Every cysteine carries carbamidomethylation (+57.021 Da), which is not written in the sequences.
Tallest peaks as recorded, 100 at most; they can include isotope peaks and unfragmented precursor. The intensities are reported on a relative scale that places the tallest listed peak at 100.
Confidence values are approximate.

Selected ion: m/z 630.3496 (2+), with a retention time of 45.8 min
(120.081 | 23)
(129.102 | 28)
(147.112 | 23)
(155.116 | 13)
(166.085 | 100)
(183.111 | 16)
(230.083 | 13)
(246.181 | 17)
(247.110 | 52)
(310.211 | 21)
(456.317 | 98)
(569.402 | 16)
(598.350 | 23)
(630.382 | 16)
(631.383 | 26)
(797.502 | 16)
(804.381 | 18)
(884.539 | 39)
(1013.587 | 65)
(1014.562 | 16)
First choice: VM[Oxidation]ESDLIPLVK
Conf.: 0.99
Calculated mass: 1258.6843 Da
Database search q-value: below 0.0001
Source protein: CABIT domain-containing protein (C35E7.6, O61770)
Protein positions: 180-190
Species: Caenorhabditis elegans
Neutral mass: 1258.685 Da
Order not fixed by the main ion series: V1-M2, D5-L6, P8-L9
Identified fragments: [(129.102, "y1-H2O"), (147.112, "y1"), (183.111, "b2-CH4SO"), (246.181, "y2"), (247.110, "b2"), (310.211, "int(PLV)"), (456.317, "y4"), (569.402, "y5"), (598.350, "precursor-CH4SO²⁺"), (797.502, "y7"), (804.381, "b7"), (884.539, "y8"), (1013.587, "y9")]

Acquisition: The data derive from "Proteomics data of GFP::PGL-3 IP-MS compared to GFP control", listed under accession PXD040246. Material from Caenorhabditis elegans was analysed. Recorded for this sample: material: embryos; treatment: heat stress (26 °C); extract: GFP-Trap immunoprecipitation. The peptides come from proteins digested with trypsin. For these measurements the instrument was Orbitrap Exploris 480 and fragmentation was done by HCD.